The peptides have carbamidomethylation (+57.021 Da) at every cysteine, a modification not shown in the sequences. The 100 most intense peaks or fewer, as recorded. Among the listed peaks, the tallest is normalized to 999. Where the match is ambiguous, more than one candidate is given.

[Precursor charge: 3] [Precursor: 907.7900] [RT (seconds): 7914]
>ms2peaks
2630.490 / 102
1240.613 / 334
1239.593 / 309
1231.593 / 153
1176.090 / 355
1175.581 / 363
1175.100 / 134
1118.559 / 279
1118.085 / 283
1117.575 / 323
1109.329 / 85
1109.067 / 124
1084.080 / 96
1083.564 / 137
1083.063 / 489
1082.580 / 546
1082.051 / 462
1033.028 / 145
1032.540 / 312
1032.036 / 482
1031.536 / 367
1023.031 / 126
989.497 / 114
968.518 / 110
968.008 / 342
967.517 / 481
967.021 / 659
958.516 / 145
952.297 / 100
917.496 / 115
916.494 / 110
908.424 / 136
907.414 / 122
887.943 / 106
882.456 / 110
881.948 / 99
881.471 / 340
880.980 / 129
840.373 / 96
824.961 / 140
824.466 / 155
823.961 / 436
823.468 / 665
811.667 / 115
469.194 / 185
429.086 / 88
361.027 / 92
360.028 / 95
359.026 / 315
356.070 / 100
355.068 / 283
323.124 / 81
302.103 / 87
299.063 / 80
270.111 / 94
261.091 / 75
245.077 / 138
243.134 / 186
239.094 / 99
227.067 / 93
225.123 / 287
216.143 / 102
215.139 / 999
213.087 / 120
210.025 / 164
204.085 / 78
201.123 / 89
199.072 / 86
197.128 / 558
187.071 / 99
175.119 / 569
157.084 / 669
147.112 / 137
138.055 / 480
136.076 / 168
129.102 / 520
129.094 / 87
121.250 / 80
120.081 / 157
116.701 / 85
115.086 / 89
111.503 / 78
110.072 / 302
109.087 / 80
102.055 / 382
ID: ELEDATETADAMNREVSSLKNKLR isolated at M+1 (0.90)
Modifications: none; Calculated mass: 2719.3447 Da; From protein: Myosin-9 (MYH9, P35579); Location: 1899-1922; Taxon: Homo sapiens
Interpreted peaks: 175.119 -> y1 | 823.468 -> y14^2 | 880.980 -> y15^2 | 916.494 -> y16^2 | 967.021 -> y17^2 | 1031.536 -> y18^2 | 1082.051 -> y19^2 | 1117.575 -> y20^2 | 1175.100 -> y21^2 | 1239.593 -> y22^2 | 243.134 -> b2 | 958.516 -> y17-NH3^2 | 1023.031 -> y18-NH3^2 | 1109.067 -> y20-NH3^2 | 225.123 -> b2-H2O | 469.194 -> b4-H2O | 102.055 -> a1 | 215.139 -> a2 | 187.071 -> int(DA) | 201.123 -> int(SL) | 227.067 -> int(ED-H2O) | 245.077 -> int(ED) | 216.143 -> a2 13C | 967.517 -> y17^2 13C | 1032.036 -> y18^2 13C | 1032.540 -> y18^2 13C2 | 1118.085 -> y20^2 13C

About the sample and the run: Species: Homo sapiens. Conditions of this sample: material: peripheral blood mononuclear cells; treatment: untreated control; extract: cytoplasmic proteins; method: LC-MS/MS, Q Exactive. The sample was digested using trypsin. Fragmentation used: HCD.